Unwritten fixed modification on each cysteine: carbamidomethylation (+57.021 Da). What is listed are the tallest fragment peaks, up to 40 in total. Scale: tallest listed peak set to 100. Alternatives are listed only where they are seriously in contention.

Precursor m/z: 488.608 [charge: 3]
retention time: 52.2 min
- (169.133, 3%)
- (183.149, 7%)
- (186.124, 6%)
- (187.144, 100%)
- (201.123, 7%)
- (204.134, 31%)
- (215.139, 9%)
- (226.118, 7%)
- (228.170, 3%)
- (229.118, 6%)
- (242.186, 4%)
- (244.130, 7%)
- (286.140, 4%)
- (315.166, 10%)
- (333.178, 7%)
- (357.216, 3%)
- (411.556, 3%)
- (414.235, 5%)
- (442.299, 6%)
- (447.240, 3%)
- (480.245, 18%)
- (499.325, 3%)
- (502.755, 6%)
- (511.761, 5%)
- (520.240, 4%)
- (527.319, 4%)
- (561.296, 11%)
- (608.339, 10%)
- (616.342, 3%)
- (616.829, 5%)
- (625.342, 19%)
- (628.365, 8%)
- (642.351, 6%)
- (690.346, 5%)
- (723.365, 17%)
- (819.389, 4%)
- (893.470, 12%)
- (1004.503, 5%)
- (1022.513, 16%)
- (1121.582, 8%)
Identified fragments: y2 +GK at 204.134; y3 +E at 333.178; y4 +F at 480.245; y5 +K at 608.339; y6 +D at 723.365; y8 +GI at 893.470; y8^2 at 447.240; y9 +E at 1022.513; y9^2 at 511.761; y10 +V at 1121.582; y10^2 at 561.296; y11^2 +K at 625.342; b2 +TL at 215.139; b4 +KV at 442.299; b6 +EG at 628.365; y2-18 at 186.124; y3-18 at 315.166; y9-18 at 1004.503; y9-18^2 at 502.755; y11-18^2 at 616.342; y11-17^2 at 616.829; a2 at 187.144; VE-28 internal at 201.123; KV internal at 228.170; VE internal at 229.118; LK internal at 242.186; DK internal at 244.130; VEG internal at 286.140; KVEG internal at 414.235; DKFE internal at 520.240
ID: TLKVEGIDKFEGK 0.99
Elemental formula: C66H110N16O21; Intensity explained: 89%; Cleavages seen: 10 of 12; From protein: Ferredoxin--NADP reductase 2 (Rmet_2452, Q1LKJ7); Organism: Cupriavidus metallidurans; Observed mass: 1462.802 Da; Order not shown by the fragments: T1-L2, G12-K13

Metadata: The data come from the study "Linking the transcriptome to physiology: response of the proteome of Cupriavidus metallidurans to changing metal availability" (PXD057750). Sample organism: Cupriavidus metallidurans CH34. Recorded for this sample: medium: Tris-buffered mineral salt medium with sodium gluconate. Digestion: trypsin. The measurements used Orbitrap Exploris 480 as the mass spectrometer and HCD for fragmentation.